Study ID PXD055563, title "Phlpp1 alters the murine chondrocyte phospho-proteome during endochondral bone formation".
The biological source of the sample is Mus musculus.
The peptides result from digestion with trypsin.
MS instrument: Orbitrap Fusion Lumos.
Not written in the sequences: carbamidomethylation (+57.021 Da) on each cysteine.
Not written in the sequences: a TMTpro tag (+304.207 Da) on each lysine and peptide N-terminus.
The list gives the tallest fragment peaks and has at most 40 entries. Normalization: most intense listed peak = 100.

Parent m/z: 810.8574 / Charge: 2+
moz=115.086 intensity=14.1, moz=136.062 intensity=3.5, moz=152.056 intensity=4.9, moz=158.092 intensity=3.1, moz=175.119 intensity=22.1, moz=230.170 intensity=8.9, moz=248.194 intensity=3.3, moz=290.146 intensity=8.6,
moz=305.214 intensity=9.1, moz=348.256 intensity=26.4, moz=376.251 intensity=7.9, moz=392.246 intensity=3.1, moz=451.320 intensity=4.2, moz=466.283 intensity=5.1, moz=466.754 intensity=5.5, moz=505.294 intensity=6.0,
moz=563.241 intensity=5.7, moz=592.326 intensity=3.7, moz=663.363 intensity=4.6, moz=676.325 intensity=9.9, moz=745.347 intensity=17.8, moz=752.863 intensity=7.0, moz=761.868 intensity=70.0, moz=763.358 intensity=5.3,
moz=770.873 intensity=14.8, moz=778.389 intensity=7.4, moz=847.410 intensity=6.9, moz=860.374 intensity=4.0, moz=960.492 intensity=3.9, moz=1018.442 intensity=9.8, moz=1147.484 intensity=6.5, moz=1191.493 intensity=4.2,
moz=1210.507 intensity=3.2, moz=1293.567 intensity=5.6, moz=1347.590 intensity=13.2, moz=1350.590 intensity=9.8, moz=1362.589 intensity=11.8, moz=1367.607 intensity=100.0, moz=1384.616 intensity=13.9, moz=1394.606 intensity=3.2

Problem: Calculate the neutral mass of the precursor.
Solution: 1619.700 Da; that is (m/z − 1.00728) times 2.

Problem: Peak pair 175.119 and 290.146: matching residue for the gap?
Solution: The distance between the peaks is 115.027, which fits the residue mass of aspartate (D), 115.027.

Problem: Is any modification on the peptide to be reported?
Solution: Yes. To be listed: phosphorylation on S6.

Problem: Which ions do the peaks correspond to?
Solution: 175.119 [y1] | 290.146 [y2] | 563.241 [y5] | 676.325 [y6] | 376.251 [b1] | 505.294 [b2] | 592.326 [b3] | 663.363 [b4] | 778.389 [b5] | 158.092 [y1-NH3] | 745.347 [y7-H3PO4] | 860.374 [y8-H3PO4] | 1018.442 [y10-H3PO4] | 1147.484 [y11-H3PO4] | 847.410 [b6-H3PO4] | 960.492 [b7-H3PO4] | 348.256 [a1] | 761.868 [precursor-H3PO4^2] | 305.214 [tag ion]

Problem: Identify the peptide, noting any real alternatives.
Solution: AESADS[Phospho]LGSEDR
Posterior probability: 0.99

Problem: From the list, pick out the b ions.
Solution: b1, b2, b3, b4 and b5.